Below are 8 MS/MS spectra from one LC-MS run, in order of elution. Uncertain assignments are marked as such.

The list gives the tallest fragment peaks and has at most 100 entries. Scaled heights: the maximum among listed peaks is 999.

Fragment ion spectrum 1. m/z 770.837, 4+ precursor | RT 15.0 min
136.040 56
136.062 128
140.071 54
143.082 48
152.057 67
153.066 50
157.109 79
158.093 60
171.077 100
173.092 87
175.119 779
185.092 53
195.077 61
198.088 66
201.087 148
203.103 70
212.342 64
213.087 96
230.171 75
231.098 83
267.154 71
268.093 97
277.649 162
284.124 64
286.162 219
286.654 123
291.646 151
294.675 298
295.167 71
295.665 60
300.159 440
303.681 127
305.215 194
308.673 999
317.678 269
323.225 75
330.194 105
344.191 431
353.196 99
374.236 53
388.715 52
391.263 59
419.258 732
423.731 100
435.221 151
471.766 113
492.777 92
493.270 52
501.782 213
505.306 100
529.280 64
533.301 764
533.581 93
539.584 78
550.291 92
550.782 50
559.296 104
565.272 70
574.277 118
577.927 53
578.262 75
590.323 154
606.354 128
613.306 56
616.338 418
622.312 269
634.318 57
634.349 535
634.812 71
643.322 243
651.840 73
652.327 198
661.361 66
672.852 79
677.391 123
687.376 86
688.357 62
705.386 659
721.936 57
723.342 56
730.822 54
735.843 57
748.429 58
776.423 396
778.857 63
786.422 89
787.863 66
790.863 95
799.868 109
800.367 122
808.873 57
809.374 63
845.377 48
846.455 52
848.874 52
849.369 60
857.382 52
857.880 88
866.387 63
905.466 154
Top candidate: (tmtpro)-NNTAADTEDEES(ph)DGEDRGGGTSGVRR selected as M+1 - weak, 55%; or (tmtpro)-NNTAADT(ph)EDEESDGEDRGGGTSGVRR selected as M+1 - very weak, 30%
The site of the modification is ambiguous.
Protein match: Isoform 2 of Nipped-B-like protein (Nipbl, Q6KCD5-2)
Fragment ions (first sequence): {"175.119": "y1", "533.301": "b2", "419.258": "b1", "705.386": "b4", "634.349": "b3", "616.338": "b3-H2O", "776.423": "b5", "643.322": "y13-H2O²⁺", "501.782": "y10²⁺", "652.327": "y13²⁺", "305.215": "tag ion", "435.221": "y13³⁺", "606.354": "a3", "677.391": "a4", "559.296": "y11²⁺", "423.731": "y9²⁺", "505.306": "a2", "213.087": "internal TE-H2O", "550.291": "y11-H2O²⁺", "492.777": "y10-H2O²⁺", "173.092": "internal TA", "687.376": "b4-H2O", "231.098": "internal TE", "157.109": "y1-H2O", "203.103": "internal TE-CO", "809.374": "y16-H3PO4²⁺ iso1", "688.357": "b4-NH3", "158.093": "y1-NH3", "391.263": "a1", "748.429": "a5", "808.873": "y16-H3PO4²⁺", "493.270": "y10-NH3²⁺", "846.455": "y9", "550.782": "y11-NH3²⁺", "143.082": "internal AA"}

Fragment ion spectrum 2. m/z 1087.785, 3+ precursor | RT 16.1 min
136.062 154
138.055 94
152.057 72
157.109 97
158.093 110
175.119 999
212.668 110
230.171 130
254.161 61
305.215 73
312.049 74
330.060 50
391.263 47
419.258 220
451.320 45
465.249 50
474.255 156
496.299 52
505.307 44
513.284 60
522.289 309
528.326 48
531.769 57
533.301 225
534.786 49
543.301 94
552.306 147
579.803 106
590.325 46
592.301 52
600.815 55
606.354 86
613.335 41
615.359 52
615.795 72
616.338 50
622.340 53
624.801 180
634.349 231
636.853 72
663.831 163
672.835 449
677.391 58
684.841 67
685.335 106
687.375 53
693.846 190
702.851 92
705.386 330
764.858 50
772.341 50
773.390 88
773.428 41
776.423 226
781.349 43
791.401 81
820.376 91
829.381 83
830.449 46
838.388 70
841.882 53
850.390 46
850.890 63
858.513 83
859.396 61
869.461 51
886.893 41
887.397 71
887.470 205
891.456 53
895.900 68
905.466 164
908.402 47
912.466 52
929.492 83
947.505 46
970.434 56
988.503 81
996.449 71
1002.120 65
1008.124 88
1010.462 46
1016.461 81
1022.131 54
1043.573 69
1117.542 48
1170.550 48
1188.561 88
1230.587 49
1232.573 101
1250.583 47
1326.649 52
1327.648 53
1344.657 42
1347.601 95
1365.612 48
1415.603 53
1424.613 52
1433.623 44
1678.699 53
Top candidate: (tmtpro)-NNTAADT(ph)EDEESDGEDRGGGTSGS(ph)LRR selected as M+1 - very weak, 30%; or (tmtpro)-NNTAADT(ph)EDEESDGEDRGGGTS(ph)GSLRR selected as M+1 - very weak, 25%; or (tmtpro)-NNTAADT(ph)EDEESDGEDRGGGT(ph)SGSLRR selected as M+1 - very weak, 15%; or (tmtpro)-NNTAADTEDEES(ph)DGEDRGGGTSGS(ph)LRR selected as M+1 - very weak, 10%
The site of the modification is ambiguous.
Fragment ions (first sequence): {"175.119": "y1", "705.386": "b4", "634.349": "b3", "776.423": "b5", "533.301": "b2", "419.258": "b1", "693.846": "y14-H3PO4²⁺", "158.093": "y1-NH3", "157.109": "y1-H2O", "1347.601": "b10-H3PO4", "543.301": "y11-H3PO4²⁺", "606.354": "a3", "929.492": "y10-H3PO4", "305.215": "tag ion", "838.388": "y7-H2O", "859.396": "y17-H3PO4²⁺", "677.391": "a4", "600.815": "y12-H3PO4²⁺", "891.456": "b6", "1678.699": "b13-H3PO4", "687.375": "b4-H2O", "465.249": "y10-H3PO4²⁺", "616.338": "b3-H2O", "391.263": "a1", "505.307": "a2"}

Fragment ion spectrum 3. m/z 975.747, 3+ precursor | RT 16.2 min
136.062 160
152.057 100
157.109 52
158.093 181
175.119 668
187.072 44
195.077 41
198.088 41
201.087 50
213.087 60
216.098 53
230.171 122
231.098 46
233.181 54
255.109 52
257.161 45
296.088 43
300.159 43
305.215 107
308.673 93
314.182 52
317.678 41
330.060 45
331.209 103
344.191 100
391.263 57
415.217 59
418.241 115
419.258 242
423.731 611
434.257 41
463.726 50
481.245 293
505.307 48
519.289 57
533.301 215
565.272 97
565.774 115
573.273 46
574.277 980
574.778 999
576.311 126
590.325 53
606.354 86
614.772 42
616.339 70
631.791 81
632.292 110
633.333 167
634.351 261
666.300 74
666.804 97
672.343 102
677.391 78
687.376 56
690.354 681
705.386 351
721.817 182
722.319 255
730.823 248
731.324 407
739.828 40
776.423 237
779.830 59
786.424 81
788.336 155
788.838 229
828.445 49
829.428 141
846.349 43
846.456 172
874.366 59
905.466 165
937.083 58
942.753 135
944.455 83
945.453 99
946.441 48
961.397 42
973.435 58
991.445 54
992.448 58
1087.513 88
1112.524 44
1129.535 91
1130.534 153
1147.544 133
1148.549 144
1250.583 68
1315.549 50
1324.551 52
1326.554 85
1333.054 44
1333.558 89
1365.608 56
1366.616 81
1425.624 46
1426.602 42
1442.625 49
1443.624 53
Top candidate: (tmtpro)-NNTAADTEDEES(ph)DGEDRGGGTSGVR selected as M+2 - strong, 95%
Matched intensity: 73% | Protein match: Isoform 2 of Nipped-B-like protein (Nipbl, Q6KCD5-2)
Fragment ions: {"574.778": "y12²⁺ iso1", "574.277": "y12²⁺", "690.354": "y8", "175.119": "y1", "423.731": "y9²⁺", "731.324": "y15-H3PO4²⁺ iso1", "705.386": "b4", "481.245": "y10²⁺", "634.351": "b3", "730.823": "y15-H3PO4²⁺", "419.258": "b1", "776.423": "b5", "533.301": "b2", "158.093": "y1-NH3", "846.456": "y9", "633.333": "y7", "1130.534": "y12-H2O iso1", "1148.549": "y12 iso1", "829.428": "y9-NH3", "1147.544": "y12", "576.311": "y6", "565.774": "y12-H2O²⁺ iso1", "418.241": "y4", "632.292": "y13²⁺ iso1", "305.215": "tag ion", "331.209": "y3", "672.343": "y8-H2O", "945.453": "y10-NH3 iso1", "666.804": "y14-H3PO4²⁺ iso1", "565.272": "y12-H2O²⁺", "1129.535": "y12-H2O", "606.354": "a3", "944.455": "y10-NH3", "1366.616": "b10 iso1", "631.791": "y13²⁺", "677.391": "a4", "666.300": "y14-H3PO4²⁺", "616.339": "b3-H2O", "213.087": "internal TE-H2O", "415.217": "y9-NH3²⁺", "519.289": "y5", "391.263": "a1", "1365.608": "b10", "687.376": "b4-H2O", "216.098": "internal NT", "157.109": "y1-H2O", "314.182": "y3-NH3", "828.445": "y9-H2O", "505.307": "a2", "231.098": "internal TE", "257.161": "y2-NH3", "187.072": "internal AD", "198.088": "internal NT-H2O"}

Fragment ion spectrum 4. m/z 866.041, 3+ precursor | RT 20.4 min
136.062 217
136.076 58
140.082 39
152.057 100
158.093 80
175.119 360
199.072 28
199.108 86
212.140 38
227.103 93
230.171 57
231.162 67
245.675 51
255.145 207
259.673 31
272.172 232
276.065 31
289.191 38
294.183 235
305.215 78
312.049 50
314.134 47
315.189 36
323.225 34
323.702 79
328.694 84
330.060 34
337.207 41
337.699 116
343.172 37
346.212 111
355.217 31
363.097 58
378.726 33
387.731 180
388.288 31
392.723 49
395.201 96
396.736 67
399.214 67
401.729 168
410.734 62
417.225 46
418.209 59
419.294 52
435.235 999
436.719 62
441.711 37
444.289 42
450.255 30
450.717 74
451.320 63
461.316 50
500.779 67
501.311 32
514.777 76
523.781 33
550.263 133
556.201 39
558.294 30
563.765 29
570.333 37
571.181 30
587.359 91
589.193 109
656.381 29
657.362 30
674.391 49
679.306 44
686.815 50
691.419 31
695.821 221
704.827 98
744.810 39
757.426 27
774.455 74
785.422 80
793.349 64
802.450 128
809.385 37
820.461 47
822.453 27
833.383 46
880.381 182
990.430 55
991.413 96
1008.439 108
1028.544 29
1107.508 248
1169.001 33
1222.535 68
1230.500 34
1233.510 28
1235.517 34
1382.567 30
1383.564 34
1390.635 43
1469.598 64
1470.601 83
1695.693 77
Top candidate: (tmtpro)-RGS(ph)SQPESC(cam)DVQSNEDYPR selected as M+1 - very strong, 98%
Matched intensity: 67% | Protein match: F-box only protein 38 (Fbxo38, Q8BMI0)
Fragment ions: {"435.235": "y3", "175.119": "y1", "1107.508": "y9", "294.183": "b3-H3PO4²⁺", "272.172": "y2", "695.821": "b10-H3PO4²⁺", "255.145": "y2-NH3", "880.381": "y7", "401.729": "b5-H3PO4²⁺", "550.263": "y4", "802.450": "b5-H3PO4", "337.699": "b4-H3PO4²⁺", "589.193": "internal PESC(cam)D", "1008.439": "y8", "991.413": "y8-NH3", "227.103": "internal PE", "587.359": "b3-H3PO4", "199.108": "internal PE-CO", "1470.601": "b10-H2O", "158.093": "y1-NH3", "305.215": "tag ion", "1695.693": "y14", "514.777": "b7-H3PO4²⁺", "450.717": "b5²⁺", "1222.535": "y10", "231.162": "b1²⁺", "793.349": "y6", "1469.598": "y12", "418.209": "y3-NH3", "136.076": "imm. Y", "363.097": "internal SC(cam)D", "990.430": "y8-H2O", "461.316": "b1", "674.391": "b4-H3PO4", "314.134": "internal PES", "417.225": "y3-H2O", "679.306": "y5", "1390.635": "b10-H3PO4", "744.810": "b10²⁺", "343.172": "b3²⁺", "809.385": "b12-H3PO4²⁺", "441.711": "b5-H2O²⁺", "1383.564": "y11 iso1", "501.311": "b2-NH3", "276.065": "internal C(cam)D", "259.673": "b2²⁺", "1382.567": "y11", "450.255": "b6-H3PO4²⁺", "558.294": "b8-H3PO4²⁺", "1028.544": "b7-H3PO4", "563.765": "b7²⁺"}

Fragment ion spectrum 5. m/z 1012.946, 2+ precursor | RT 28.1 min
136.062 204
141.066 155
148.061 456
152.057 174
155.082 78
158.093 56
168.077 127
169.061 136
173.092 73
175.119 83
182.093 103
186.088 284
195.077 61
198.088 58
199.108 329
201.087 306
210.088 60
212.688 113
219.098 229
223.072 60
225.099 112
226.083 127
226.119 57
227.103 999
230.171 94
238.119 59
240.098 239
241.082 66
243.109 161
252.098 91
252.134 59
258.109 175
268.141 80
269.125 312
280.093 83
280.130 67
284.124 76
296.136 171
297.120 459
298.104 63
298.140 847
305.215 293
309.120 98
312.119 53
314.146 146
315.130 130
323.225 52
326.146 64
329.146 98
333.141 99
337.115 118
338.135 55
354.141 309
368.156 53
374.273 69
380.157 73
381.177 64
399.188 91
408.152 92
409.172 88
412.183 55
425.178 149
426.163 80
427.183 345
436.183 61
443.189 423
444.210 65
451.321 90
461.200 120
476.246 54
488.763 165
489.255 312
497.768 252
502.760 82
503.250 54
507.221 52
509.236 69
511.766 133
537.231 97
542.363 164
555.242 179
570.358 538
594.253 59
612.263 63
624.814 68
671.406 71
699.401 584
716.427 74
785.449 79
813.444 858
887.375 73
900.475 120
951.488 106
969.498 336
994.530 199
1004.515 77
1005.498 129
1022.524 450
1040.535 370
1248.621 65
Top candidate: (tmtpro)-PPAENSS(ph)APEAEQGGAE - strong, 95%
Matched intensity: 46% | Protein match: Y-box-binding protein 1 (Ybx1, P62960)
Fragment ions: {"813.444": "b5", "298.140": "internal PAE", "699.401": "b4", "570.358": "b3", "148.061": "y1", "443.189": "y5-H2O", "1040.535": "b8-H3PO4", "427.183": "internal PEAE", "969.498": "b7-H3PO4", "201.087": "y2-H2O", "305.215": "tag ion", "186.088": "internal GGA", "219.098": "y2", "555.242": "internal PEAEQ", "258.109": "y3-H2O", "542.363": "a3", "243.109": "internal QGG", "314.146": "internal QGGA", "315.130": "y4-H2O", "461.200": "y5", "900.475": "b6", "333.141": "y4", "329.146": "internal AEQ", "785.449": "a5", "887.375": "y9", "671.406": "a4", "374.273": "a1", "280.130": "internal PAE-H2O", "612.263": "internal PEAEQG", "412.183": "internal PAEN"}

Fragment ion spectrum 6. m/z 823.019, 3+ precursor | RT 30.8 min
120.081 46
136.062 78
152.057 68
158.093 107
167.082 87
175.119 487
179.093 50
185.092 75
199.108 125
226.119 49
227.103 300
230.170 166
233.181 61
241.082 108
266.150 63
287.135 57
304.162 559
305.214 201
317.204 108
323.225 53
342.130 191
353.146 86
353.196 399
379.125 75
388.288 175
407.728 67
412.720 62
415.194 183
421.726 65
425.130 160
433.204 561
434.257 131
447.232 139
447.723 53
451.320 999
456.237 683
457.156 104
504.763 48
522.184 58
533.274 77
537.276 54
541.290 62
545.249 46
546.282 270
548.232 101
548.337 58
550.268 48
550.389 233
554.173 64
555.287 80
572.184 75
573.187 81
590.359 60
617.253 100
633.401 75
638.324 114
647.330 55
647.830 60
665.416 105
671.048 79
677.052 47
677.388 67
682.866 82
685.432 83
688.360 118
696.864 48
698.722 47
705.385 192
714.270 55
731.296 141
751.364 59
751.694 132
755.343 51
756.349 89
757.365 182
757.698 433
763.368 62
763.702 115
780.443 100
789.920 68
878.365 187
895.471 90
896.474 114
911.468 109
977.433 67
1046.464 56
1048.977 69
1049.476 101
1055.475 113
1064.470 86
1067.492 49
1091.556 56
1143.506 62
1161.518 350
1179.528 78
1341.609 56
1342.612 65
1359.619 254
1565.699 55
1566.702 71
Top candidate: (tmtpro)-ERDHS(ph)PTPSVFNS(ph)DEER selected as M+1 - very strong, 98%
Matched intensity: 45% | Protein match: Pre-mRNA 3'-end-processing factor FIP1 (Fip1l1, Q9D824)
Fragment ions: {"456.237": "b5-H3PO4²⁺", "433.204": "y3", "304.162": "y2", "175.119": "y1", "353.196": "b3²⁺", "1161.518": "y10-H3PO4", "1359.619": "y12-H3PO4", "305.214": "tag ion", "705.385": "b3", "878.365": "y7-H3PO4", "415.194": "y3-H2O", "731.296": "y6-H3PO4", "434.257": "b1", "199.108": "internal PT", "688.360": "b3-NH3", "911.468": "b5-H3PO4", "158.093": "y1-NH3", "548.232": "y4", "617.253": "y5-H3PO4", "167.082": "internal PS-H2O", "1064.470": "y9-H3PO4", "555.287": "b7-H3PO4²⁺", "185.092": "internal PS", "977.433": "y8-H3PO4", "677.388": "a3", "421.726": "b4²⁺", "412.720": "b4-H2O²⁺", "647.830": "b9-H3PO4²⁺ iso1", "590.359": "b2", "287.135": "y2-NH3", "647.330": "b9-H3PO4²⁺", "504.763": "b6-H3PO4²⁺", "696.864": "b10-H3PO4²⁺", "120.081": "imm. F"}

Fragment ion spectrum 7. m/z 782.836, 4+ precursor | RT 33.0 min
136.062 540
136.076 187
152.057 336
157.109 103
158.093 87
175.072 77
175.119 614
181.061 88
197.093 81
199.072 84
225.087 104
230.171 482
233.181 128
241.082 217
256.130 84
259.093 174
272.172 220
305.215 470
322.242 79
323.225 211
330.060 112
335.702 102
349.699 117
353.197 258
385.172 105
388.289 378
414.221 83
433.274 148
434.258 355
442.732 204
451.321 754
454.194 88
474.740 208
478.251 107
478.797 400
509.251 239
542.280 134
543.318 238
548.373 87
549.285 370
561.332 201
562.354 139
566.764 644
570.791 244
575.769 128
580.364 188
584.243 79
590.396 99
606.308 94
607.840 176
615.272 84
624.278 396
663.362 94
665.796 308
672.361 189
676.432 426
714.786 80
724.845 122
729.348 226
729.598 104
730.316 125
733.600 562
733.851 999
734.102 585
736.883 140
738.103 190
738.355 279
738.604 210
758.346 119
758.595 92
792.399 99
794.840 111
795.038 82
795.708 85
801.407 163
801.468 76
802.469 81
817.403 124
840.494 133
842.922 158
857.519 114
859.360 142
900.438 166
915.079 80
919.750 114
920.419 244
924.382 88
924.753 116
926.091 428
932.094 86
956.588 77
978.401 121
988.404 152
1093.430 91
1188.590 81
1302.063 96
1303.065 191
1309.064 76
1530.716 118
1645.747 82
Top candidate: (tmtpro)-EDRENS(ph)DDT(ph)EEEEEVSYK(tmtpro)R selected as M+1 - very strong, 99%
Matched intensity: 32%
Fragment ions: {"566.764": "b7-H3PO4²⁺", "175.119": "y1", "305.215": "tag ion", "478.797": "y5²⁺", "624.278": "b8-H3PO4²⁺", "549.285": "b2", "434.258": "b1", "353.197": "b3²⁺", "509.251": "b6-H3PO4²⁺", "543.318": "y6²⁺", "474.740": "b5²⁺", "672.361": "y8²⁺", "136.076": "imm. Y", "607.840": "y7²⁺", "900.438": "y12-H3PO4²⁺", "801.407": "y10²⁺", "842.922": "y11-H3PO4²⁺", "736.883": "y9²⁺", "840.494": "y4-NH3", "817.403": "b4-NH3", "857.519": "y4", "157.109": "y1-H2O", "590.396": "y2-NH3", "792.399": "y10-H2O²⁺", "663.362": "y8-H2O²⁺", "158.093": "y1-NH3", "714.786": "b9-H3PO4²⁺", "956.588": "y5"}

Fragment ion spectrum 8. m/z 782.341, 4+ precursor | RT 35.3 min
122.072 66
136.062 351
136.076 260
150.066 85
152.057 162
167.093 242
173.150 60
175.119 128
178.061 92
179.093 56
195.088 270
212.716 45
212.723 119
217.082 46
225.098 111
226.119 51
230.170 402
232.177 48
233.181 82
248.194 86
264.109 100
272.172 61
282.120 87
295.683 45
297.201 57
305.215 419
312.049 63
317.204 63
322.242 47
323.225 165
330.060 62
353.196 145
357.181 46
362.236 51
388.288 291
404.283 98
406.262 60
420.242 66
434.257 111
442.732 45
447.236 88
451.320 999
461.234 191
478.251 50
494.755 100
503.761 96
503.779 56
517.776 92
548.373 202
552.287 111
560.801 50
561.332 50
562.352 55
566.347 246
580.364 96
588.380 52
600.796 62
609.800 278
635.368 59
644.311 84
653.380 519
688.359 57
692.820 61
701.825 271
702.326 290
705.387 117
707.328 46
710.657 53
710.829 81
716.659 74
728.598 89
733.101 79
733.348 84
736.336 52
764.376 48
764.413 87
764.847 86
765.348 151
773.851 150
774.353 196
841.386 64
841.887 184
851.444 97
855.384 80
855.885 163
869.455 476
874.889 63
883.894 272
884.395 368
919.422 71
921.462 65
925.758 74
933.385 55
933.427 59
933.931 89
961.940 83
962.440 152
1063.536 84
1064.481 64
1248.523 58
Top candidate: (tmtpro)-ERDSELS(ph)DSDS(ph)GYGVGHSESDK(tmtpro) selected as M+2 - weak, 55%; or (tmtpro)-ERDSELS(ph)DSDSGY(ph)GVGHSESDK(tmtpro) selected as M+2 - very weak, 30%; or (tmtpro)-ERDSELS(ph)DS(ph)DSGYGVGHSESDK(tmtpro) selected as M+2 - very weak, 10%
The site of the modification is ambiguous.
Protein match: E3 ubiquitin-protein ligase UHRF1 (Uhrf1, Q8VDF2)
Fragment ions (first sequence): {"451.320": "y1", "653.380": "y3", "869.455": "y5", "305.215": "tag ion", "609.800": "b8-H3PO4²⁺", "136.076": "imm. Y", "566.347": "y2", "461.234": "b5²⁺", "353.196": "b3²⁺", "705.387": "b3", "552.287": "b7-H3PO4²⁺", "434.257": "b1", "494.755": "y6-H2O²⁺", "264.109": "internal GHS-H2O", "851.444": "y5-H2O", "503.761": "y6²⁺", "517.776": "b6²⁺", "764.413": "y4-H2O", "282.120": "internal GHS", "1063.536": "y7", "710.829": "b10-H3PO4²⁺", "921.462": "b5", "406.262": "a1", "635.368": "y3-H2O", "688.359": "b3-NH3", "295.683": "b2²⁺"}

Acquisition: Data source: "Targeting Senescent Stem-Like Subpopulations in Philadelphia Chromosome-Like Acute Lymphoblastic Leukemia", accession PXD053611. The biological material was derived from Mus musculus. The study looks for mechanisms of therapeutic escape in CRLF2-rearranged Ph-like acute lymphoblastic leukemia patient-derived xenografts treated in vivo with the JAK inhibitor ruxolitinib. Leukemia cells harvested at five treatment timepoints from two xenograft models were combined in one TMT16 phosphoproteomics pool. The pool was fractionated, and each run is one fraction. Recorded for this sample: run type: fraction series; material: leukemia cells from xenograft; health: CRLF2-rearranged Ph-like B-cell acute lymphoblastic leukemia; treatment: ruxolitinib in vivo; extract: TiO2 phosphopeptide enrichment; mixed channels: ruxolitinib 0, 3, 7, 28, 56 days in two xenograft models; fraction: 5. The sample was digested using trypsin. Spectra were acquired by HCD fragmentation; the instrument was Q Exactive HF.